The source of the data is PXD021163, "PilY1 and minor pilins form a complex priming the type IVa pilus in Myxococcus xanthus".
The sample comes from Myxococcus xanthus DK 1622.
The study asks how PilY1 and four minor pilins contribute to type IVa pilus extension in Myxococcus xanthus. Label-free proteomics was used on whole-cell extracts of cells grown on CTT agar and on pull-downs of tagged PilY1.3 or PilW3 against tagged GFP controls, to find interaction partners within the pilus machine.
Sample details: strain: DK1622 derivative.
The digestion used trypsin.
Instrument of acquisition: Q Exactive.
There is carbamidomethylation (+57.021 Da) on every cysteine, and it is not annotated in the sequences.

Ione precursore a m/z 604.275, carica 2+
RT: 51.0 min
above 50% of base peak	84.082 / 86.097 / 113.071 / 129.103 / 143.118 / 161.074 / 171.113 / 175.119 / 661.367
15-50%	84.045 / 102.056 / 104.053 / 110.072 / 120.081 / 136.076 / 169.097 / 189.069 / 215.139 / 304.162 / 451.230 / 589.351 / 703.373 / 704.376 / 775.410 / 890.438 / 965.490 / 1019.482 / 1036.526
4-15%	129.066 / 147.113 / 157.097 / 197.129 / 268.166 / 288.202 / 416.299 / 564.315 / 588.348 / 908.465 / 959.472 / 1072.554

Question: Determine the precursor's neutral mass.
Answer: Using (m/z − 1.00728) × 2, the mass is 1206.535 Da.

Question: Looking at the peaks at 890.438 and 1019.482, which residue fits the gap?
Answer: The difference is 129.044, which corresponds to glutamate (E), residue mass 129.043.

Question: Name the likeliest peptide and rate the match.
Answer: GMEDNPLFER
Confidence: secure

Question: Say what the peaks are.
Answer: imm E-H2O at 84.045 | imm L/I at 86.097 | imm E at 102.056 | imm M at 104.053 | imm F at 120.081 | a2 at 161.074 | y1 at 175.119 | b2 at 189.069 | y2 at 304.162 | y3 at 451.230 | y4 at 564.315 | y5 at 661.367 | y6 at 775.410 | y7 at 890.438 | y8 at 1019.482